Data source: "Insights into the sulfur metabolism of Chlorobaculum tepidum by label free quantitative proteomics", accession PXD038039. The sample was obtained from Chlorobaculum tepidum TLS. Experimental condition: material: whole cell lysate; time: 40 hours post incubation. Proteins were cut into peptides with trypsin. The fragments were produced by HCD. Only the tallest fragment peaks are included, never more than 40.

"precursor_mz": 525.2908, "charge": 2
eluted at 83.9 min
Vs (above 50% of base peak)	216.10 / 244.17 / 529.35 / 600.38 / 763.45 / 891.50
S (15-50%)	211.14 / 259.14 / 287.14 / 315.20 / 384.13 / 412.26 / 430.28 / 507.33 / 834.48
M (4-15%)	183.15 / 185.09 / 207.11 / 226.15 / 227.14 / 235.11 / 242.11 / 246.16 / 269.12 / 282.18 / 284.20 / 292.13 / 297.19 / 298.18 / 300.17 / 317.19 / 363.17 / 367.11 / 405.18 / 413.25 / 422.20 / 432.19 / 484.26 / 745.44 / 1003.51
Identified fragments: y2 (246.16); y3 (317.19); y4 (430.28); y5 (529.35); y6 (600.38); y7 (763.45); y8 (834.48); y9 (891.50); b3 (216.10); b4 (287.14); y3-17 (300.17); y4-17 (413.25); b4-18 (269.12); b5-18 (432.19); a4 (259.14); internal AY-28 (207.11); internal AY (235.11); internal AVL (284.20); internal GAY (292.13); internal AGAY (363.17)
Proposed peptide: SAGAYAVLAAR
Confidence in the match: 99%
Formula: C46H76N14O14; Source protein: Large ribosomal subunit protein uL2 (rplB, Q8KAH5); Organism: Chlorobaculum tepidum; Order not shown by the fragments: S1-A2, A10-R11